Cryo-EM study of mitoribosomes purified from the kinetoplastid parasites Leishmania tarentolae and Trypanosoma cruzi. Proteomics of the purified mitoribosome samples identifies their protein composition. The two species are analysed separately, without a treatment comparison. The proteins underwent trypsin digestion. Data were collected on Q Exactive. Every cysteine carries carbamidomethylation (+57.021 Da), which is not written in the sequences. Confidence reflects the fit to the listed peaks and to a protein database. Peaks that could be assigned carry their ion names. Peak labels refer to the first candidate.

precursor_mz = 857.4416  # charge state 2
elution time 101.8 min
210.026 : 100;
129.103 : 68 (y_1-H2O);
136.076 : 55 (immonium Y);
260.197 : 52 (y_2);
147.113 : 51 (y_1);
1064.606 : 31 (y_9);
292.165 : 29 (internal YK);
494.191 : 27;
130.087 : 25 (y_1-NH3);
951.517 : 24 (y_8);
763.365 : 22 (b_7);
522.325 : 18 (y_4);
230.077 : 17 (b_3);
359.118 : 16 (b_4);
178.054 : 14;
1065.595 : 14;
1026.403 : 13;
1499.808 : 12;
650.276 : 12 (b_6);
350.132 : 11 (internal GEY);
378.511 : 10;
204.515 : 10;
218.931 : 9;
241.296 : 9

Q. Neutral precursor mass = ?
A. It comes to 1712.869 Da, via (m/z − 1.00728) × 2.

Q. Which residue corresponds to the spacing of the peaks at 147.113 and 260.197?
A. The residue mass of leucine or isoleucine (L/I) is 113.084, which matches the gap of 113.084.

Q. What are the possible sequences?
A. GN(deam)GEYKITVNDYVIK (high, 95%)